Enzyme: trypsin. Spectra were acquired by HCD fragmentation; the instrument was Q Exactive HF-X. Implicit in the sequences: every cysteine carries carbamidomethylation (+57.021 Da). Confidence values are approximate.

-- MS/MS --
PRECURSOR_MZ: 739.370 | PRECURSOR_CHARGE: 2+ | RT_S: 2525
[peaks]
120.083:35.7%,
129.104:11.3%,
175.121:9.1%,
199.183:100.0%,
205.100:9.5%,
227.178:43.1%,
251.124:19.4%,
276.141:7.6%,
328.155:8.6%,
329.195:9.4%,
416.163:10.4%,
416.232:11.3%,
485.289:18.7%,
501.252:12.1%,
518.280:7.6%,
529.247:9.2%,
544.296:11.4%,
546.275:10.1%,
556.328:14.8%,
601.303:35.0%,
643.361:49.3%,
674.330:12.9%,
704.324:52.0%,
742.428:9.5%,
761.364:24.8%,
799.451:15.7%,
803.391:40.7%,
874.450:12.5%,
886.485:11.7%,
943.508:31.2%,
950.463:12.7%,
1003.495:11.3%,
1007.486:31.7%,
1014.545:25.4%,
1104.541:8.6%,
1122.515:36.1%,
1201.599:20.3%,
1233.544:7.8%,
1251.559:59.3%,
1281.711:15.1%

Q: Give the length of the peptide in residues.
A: The peptide has 13 residues.

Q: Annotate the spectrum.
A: 175.12 [y1] | 329.20 [y3] | 416.23 [y4] | 544.30 [y5] | 704.32 [y6] | 803.39 [y7] | 950.46 [y8] | 1007.49 [y9] | 1122.52 [y10] | 1251.56 [y11] | 227.18 [b2] | 1233.54 [y11-H2O] | 199.18 [a2] | 120.08 [imm. F]

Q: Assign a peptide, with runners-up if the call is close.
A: LIEDGFVCQSGPR
Probability correct: 99%
Looks chimeric with: FGGGNILM[+15.9949]KPAVAGSGVSAGGPVR (3+, m/z 739.07): 205.10 [b2] | 485.29 [y5] | 546.28 [b6] | 556.33 [y6] | 643.36 [y7] | 742.43 [y8] | 799.45 [y9] | 886.49 [y10] | 943.51 [y11] | 1014.55 [y12] | 1281.71 [y15]